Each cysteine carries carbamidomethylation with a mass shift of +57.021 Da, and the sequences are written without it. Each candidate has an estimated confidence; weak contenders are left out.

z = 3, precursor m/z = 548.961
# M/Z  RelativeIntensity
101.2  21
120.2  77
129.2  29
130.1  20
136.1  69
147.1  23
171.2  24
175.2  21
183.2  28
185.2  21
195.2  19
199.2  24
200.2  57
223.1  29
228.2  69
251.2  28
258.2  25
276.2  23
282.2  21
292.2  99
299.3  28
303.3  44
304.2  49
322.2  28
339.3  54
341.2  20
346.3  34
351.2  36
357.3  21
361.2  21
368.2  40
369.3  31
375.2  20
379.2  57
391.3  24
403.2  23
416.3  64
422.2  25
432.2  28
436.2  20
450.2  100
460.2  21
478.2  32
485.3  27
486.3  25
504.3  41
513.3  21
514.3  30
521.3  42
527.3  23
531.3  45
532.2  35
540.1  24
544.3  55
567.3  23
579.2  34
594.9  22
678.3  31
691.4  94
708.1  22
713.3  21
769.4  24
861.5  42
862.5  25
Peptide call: QVIDQEAGLFQLAGR
Confidence: 98%
Formula: C72H117N21O23
Matched intensity: 34%
Bonds covered: 10 of 14
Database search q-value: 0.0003
Observed mass: 1643.861 Da
What each peak is:
a1+	101.2
imm F	120.2
y1+	175.2
a2+	200.2
b2+	228.2
y3+	303.3
b3+	341.2
y6++	346.3
y4+	416.3
b9++	478.2
y5-NH3+	527.3
y10++	531.3
y5+	544.3
b5-NH3+	567.3
y6+	691.4
b6+	713.3
y8+	861.5
y8+ M+1	862.5

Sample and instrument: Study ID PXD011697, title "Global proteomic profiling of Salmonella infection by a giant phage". Conditions of this sample: organism: Salmonella enterica serovar Typhimurium; material: cells; medium: M9CA medium with glucose. The proteins underwent trypsin digestion. Mass spectrometer: Orbitrap Fusion Lumos. Expect fragment mass errors of up to 0.5 m/z.